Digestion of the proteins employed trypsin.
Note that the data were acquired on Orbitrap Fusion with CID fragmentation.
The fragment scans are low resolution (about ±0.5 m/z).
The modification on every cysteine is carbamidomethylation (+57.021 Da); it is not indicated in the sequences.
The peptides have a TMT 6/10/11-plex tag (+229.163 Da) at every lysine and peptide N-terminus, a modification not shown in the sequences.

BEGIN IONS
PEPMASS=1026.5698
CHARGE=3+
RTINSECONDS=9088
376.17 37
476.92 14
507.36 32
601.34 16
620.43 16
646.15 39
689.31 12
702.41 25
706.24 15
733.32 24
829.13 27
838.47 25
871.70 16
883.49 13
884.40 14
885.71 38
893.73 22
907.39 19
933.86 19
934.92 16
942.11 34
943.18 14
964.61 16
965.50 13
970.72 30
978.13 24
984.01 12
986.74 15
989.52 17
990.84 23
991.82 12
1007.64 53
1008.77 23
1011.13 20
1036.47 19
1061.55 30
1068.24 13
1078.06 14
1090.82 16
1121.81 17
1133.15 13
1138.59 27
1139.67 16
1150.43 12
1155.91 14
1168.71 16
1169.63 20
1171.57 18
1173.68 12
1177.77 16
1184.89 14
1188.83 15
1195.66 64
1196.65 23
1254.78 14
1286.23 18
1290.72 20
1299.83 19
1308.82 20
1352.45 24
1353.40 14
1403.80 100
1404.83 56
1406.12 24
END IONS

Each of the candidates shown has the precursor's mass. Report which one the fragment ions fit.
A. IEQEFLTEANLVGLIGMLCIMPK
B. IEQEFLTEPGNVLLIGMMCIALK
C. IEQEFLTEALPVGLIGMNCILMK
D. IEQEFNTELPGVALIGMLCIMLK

Selected: C, IEQEFLTEALPVGLIGMNCILMK. Matched b and y ions: 9 for A, 4 for B, 13 for C and 5 for D.

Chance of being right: 0.99
Labelled peaks:
mz,ion
1403.80,b10
1195.66,y8
1404.83,b10 isotope
1007.64,y6
885.71,b14 2+
376.17,y1
942.11,b15 2+
507.36,y2
970.72,b16 2+
829.13,b13 2+
1138.59,y7
1196.65,y8 isotope
1008.77,y6 isotope
1290.72,b9
1308.82,y9
1286.23,b21 2+
989.52,b6 or y6-H2O
1139.67,y7 isotope
620.43,y3